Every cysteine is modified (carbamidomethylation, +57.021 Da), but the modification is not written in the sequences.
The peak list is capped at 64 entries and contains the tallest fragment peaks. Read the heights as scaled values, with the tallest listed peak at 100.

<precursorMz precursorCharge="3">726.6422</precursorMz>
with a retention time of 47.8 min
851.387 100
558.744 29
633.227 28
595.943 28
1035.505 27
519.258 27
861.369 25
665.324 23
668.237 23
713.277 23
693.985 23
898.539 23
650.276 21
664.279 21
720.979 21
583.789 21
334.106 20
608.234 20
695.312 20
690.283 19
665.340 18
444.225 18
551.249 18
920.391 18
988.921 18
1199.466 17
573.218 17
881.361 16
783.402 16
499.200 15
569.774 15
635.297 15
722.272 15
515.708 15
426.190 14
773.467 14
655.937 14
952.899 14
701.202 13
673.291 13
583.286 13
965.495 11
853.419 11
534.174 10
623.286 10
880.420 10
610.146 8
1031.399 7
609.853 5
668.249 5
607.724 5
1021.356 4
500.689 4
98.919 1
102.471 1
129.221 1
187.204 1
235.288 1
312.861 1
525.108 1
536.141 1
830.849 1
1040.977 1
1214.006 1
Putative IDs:
* M[+15.9949]KPAGS[+79.9663]VNDM[+15.9949]ALDAFDLDR (confidence 0.90)
Protein's organism: Homo sapiens
Interpreted peaks:
  851.387 y7
  558.744 b11-H3PO4^2
  1035.505 y9
  665.324 y5
  713.277 b13-NH3^2
  693.985 prec-H3PO4^3
  664.279 b12^2
  720.979 prec-NH3^3
  334.106 int DM[+15.9949]A
  444.225 b4
  881.361 b8
  426.190 y7^2
  668.249 b6
  607.724 b11^2
  830.849 b15^2

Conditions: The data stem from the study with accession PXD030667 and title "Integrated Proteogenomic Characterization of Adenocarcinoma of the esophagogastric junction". In terms of species, the sample is from Homo sapiens. The digest was prepared with trypsin. Instrument of acquisition: autoflex.